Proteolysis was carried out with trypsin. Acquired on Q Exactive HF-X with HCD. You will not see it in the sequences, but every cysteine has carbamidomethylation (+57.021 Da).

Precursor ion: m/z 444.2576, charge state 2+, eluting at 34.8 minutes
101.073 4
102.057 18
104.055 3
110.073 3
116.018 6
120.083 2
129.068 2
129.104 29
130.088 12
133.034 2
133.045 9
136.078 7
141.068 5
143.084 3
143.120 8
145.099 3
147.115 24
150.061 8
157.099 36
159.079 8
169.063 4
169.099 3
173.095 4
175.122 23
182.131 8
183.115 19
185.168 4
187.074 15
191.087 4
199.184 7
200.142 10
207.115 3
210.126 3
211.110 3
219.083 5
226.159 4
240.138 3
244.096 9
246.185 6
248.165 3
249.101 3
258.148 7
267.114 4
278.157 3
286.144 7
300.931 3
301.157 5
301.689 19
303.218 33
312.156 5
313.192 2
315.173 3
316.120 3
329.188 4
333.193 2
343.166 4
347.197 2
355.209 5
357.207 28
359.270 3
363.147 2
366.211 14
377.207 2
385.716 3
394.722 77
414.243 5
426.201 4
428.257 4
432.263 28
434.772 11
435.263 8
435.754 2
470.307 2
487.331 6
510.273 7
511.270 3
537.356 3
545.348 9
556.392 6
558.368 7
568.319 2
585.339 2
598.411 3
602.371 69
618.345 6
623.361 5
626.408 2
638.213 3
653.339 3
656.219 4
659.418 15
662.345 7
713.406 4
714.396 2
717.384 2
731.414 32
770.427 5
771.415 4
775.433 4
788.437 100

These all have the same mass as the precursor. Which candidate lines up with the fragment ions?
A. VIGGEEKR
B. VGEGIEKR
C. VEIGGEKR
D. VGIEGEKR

Candidate B. Matched b and y fragment ions: 5 for A, 13 for B, 5 for C and 8 for D.

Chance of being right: 99%
Ion assignments: 788.44: y7, 394.72: y7(2+), 602.37: y5, 157.10: b2, 303.22: y2, 731.41: y6, 129.10: a2, 432.26: y3, 357.21: y6-H2O(2+), 175.12: y1, 301.69: y5(2+), 102.06: imm(E), 187.07: internal GE, 366.21: y6(2+), 545.35: y4, 244.10: internal GEG, 159.08: internal GE-CO, 258.15: a3, 286.14: b3, 770.43: y7-H2O, 343.17: b4, 169.06: internal GE-H2O, 428.26: internal GIEK, 771.42: y7-NH3, 713.41: y6-H2O, 315.17: a4, 385.72: y7-H2O(2+), 585.34: y5-NH3